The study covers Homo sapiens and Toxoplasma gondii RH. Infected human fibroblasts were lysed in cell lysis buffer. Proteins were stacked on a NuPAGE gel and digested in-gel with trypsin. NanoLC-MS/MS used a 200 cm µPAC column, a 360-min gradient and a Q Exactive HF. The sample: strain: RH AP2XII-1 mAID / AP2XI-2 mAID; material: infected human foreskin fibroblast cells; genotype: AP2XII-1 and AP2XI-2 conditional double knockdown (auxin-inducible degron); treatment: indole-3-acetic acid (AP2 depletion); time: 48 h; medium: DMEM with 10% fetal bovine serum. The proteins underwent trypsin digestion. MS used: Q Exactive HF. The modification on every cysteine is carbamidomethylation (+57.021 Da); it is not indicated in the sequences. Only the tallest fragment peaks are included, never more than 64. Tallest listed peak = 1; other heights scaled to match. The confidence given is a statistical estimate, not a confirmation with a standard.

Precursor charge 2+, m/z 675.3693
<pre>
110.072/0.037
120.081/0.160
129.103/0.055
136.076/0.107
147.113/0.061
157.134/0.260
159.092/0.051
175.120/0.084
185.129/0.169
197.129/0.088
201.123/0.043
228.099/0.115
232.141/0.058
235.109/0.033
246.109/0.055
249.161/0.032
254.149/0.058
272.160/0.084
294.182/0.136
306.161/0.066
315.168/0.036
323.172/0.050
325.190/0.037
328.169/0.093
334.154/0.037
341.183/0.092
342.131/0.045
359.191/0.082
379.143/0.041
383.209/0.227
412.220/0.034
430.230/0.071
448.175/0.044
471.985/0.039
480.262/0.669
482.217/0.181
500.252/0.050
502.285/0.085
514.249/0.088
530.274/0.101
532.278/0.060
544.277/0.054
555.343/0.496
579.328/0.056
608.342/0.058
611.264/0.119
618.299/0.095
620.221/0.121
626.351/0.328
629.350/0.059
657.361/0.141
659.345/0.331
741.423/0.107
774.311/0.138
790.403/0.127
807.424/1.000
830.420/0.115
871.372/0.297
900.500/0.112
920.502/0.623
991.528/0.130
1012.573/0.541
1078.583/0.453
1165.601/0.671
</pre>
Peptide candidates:
* ALSSALMPVWFK, 0.99
PTMs: none | Chemical formula: C65H100N14O15S | Calculated monoisotopic mass: 1348.7213 Da | Precursor error: +2.0 ppm | Share of listed intensity explained: 58% | Bonds covered: 9 of 11 | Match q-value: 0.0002 | Protein match: Ubiquinol-cytochrome c reductase (BN1205_082510, B9PTW7) | Precursor neutral mass: 1348.724 Da | Residues the ladder does not order: A1-L2, M7-P8
What each peak is:
<pre>
110.072/0.037 (?)
120.081/0.160 (imm(F))
129.103/0.055 (y1-H2O)
136.076/0.107 (?)
147.113/0.061 (y1)
157.134/0.260 (a2)
159.092/0.051 (imm(W))
175.120/0.084 (?)
185.129/0.169 (b2)
197.129/0.088 (int(PV))
201.123/0.043 (int(LS))
228.099/0.115 (int(SSA-H2O))
232.141/0.058 (?)
235.109/0.033 (?)
246.109/0.055 (int(SSA))
249.161/0.032 (?)
254.149/0.058 (b3-H2O)
272.160/0.084 (b3)
294.182/0.136 (y2)
306.161/0.066 (int(WF-CO))
315.168/0.036 (?)
323.172/0.050 (?)
325.190/0.037 (?)
328.169/0.093 (int(MPV))
334.154/0.037 (int(WF))
341.183/0.092 (b4-H2O)
342.131/0.045 (?)
359.191/0.082 (b4)
379.143/0.041 (?)
383.209/0.227 (int(PVW))
412.220/0.034 (b5-H2O)
430.230/0.071 (b5)
448.175/0.044 (?)
471.985/0.039 (?)
480.262/0.669 (y3)
482.217/0.181 (?)
500.252/0.050 (?)
502.285/0.085 (?)
514.249/0.088 (int(MPVW))
530.274/0.101 (int(PVWF))
532.278/0.060 (?)
544.277/0.054 (?)
555.343/0.496 (?)
579.328/0.056 (y4)
608.342/0.058 (?)
611.264/0.119 (?)
618.299/0.095 (?)
620.221/0.121 (?)
626.351/0.328 (?)
629.350/0.059 (?)
657.361/0.141 (?)
659.345/0.331 (?)
741.423/0.107 (?)
774.311/0.138 (?)
790.403/0.127 (y6-NH3)
807.424/1.000 (y6)
830.420/0.115 (?)
871.372/0.297 (?)
900.500/0.112 (?)
920.502/0.623 (y7)
991.528/0.130 (?)
1012.573/0.541 (?)
1078.583/0.453 (y9)
1165.601/0.671 (y10)
</pre>